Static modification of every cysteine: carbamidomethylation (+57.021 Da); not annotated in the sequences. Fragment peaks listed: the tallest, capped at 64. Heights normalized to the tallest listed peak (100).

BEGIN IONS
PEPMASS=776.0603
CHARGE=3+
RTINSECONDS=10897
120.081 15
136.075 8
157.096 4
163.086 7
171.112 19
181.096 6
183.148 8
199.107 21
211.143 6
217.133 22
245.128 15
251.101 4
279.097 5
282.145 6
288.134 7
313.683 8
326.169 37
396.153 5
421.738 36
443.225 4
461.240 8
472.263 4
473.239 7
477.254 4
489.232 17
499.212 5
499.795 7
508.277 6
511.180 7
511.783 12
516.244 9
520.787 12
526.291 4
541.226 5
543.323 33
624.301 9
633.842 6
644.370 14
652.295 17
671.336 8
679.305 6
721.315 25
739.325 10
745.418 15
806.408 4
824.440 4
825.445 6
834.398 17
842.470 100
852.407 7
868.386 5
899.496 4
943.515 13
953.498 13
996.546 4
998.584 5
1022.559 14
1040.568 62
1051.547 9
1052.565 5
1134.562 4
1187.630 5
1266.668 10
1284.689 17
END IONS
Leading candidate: (carb)-FPLDYYSIPFPTPTTPLTGR (0.99)
Monoisotopic mass: 2325.1681 Da
Precursor mass error: -3.9 ppm
Explained intensity: 78%
Protein match: Ubiquitin-associated protein 2-like (UBAP2L, Q14157)
Organism: Homo sapiens
Order not fixed by the main ion series: F1-P2, L3-D4, Y6-I8, P16-R20
Annotation:
- y8, 842.470
- y10, 1040.568
- PLD internal, 326.169
- y8^2+, 421.738
- y5, 543.323
- PF-CO internal, 217.133
- PT internal, 199.107
- PT-CO internal, 171.112
- y12, 1284.689
- PLDY internal, 489.232
- PLDYY internal, 652.295
- PF internal, 245.128
- imm(F), 120.081
- y7, 745.418
- y6, 644.370
- y10-H2O, 1022.559
- y9, 943.515
- y10^2+, 520.787
- y10-H2O^2+, 511.783
- y12-H2O, 1266.668
- PLDYYS internal, 739.325
- b4, 516.244
- YSIP internal, 461.240
- PL-CO internal, 183.148
- imm(Y), 136.075
- y6-H2O^2+, 313.683
- a1, 163.086
- b2, 288.134
- b5, 679.305
- PL internal, 211.143
- y8-NH3, 825.445
- y12-H2O^2+, 633.842
- PT-H2O internal, 181.096
- y11, 1187.630
- DY internal, 279.097
- PFPT internal, 443.225
- y5-NH3, 526.291
- y15^2+, 824.440
- YS internal, 251.101
- y9^2+, 472.263

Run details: The sample comes from Homo sapiens. Conditions of this sample: run type: fraction series; strain: HEK293; material: cells; dose: 1 mg peptide; fraction: 01. The proteins had been digested by trypsin. Fragmentation: HCD.